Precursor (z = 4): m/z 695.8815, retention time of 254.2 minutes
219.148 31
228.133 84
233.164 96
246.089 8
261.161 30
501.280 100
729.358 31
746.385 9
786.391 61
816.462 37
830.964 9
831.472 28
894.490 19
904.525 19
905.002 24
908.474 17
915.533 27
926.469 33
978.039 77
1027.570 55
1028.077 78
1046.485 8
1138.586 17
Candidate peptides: {"VGAVDGDIVFFGADKFKVVSEALGALR": "very likely, 90%"}
Calculated mass: 2779.4909 Da; Mass error: +2.2 ppm; Source protein: Aspartate--tRNA(Asp/Asn) ligase (aspS, Q88NJ4); Neutral mass: 2779.497 Da; Residues the ladder does not order: G2-A3, V4-I8, G12-K15, F16-V18, S20-R27
Peak annotations: 228.13 (b3); 1028.08 (y19(2+) M+1); 978.04 (y18(2+)); 1027.57 (y19(2+)); 816.46 (y8); 915.53 (y9); 894.49 (y26(3+)); 904.53 (y17(2+)); 746.39 (b15(2+)); 830.96 (y16(2+))

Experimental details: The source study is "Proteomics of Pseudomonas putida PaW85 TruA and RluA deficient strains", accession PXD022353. Sample origin: Pseudomonas putida KT2440. Sample conditions: strain: PaW85 (KT2440 isogenic); material: whole cells; genotype: wild type; medium: M9 glucose + casamino acids; time: mid-log phase. The enzyme used for digestion was trypsin. Measurements were performed with LTQ Orbitrap XL as the instrument.